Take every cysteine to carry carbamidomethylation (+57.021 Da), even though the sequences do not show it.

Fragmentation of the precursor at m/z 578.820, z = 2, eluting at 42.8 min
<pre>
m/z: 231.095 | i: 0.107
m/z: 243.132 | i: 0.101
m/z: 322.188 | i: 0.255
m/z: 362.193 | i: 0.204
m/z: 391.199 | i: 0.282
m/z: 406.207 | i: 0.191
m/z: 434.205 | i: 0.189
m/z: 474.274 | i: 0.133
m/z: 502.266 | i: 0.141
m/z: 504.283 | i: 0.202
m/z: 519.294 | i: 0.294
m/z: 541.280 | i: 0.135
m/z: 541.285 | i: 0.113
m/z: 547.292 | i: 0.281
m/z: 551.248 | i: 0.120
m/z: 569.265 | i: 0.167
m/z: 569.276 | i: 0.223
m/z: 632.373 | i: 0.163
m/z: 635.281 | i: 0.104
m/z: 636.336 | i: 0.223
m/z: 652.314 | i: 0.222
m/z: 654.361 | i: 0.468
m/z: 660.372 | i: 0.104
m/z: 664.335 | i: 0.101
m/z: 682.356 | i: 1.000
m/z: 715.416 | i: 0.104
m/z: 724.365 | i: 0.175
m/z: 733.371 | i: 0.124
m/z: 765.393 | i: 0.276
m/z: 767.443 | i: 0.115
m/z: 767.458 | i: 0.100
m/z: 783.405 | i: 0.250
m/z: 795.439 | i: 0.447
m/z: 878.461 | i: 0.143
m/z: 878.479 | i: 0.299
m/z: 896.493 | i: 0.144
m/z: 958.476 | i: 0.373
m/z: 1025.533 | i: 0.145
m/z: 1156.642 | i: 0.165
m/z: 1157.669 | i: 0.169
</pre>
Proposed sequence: YKNYIITEL
Probability: 0.99
Elemental formula: C55H85N11O16; Calculated monoisotopic mass: 1155.6176 Da; Cleavages seen: 6 of 8; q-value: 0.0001; From protein: Outer membrane lipoprotein carrier protein LolA (D1631_10595, A0A3M7LB71); Protein positions: 207-215; Taxon: Chryseobacterium nematophagum; Stretches of unproven order: Y1-N3
Ion assignments: y2-H2O 243.13, y3 362.19, int. NYI 391.20, b3 406.21, int. NYII 504.28, int. KNYI 519.29, a4 541.28, b4 569.28, a5 654.36, b5-H2O 664.34, b5 682.36, a6 767.44, b6 795.44, b7-H2O 878.48, b7 896.49, b8 1025.53

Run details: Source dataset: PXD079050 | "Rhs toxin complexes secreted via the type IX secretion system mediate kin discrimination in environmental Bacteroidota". The sample comes from Chryseobacterium nematophagum. Recorded for this sample: material: culture supernatant (secreted proteins); time: overnight culture; extract: TCA precipitation. Protease used: trypsin. What were the spectra measured on? timsTOF HT.